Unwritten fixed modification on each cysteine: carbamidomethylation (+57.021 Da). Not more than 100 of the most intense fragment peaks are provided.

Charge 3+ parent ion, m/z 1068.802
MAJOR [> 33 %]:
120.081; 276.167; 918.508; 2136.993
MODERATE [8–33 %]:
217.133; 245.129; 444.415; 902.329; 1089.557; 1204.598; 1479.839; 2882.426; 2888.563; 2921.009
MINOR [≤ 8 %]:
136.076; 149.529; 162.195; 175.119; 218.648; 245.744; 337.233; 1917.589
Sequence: DDFNSFM(+15.99)PDYTM(+15.99)YDLIDGNPFAVLDTR [uncertain]
Observed mass: 3203.384 Da
Interpreted peaks:
276.167 y2
918.508 y8
120.081 immonium F
1204.598 y11
1089.557 y10
217.133 internal-PF-CO
245.129 internal-PF
175.119 y1
136.076 immonium Y

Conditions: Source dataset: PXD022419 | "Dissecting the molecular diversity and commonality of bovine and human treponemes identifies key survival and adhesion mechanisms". Conditions of this sample: material: cell pellet. Proteins were subjected to digestion with trypsin. These spectra were measured on Q Exactive.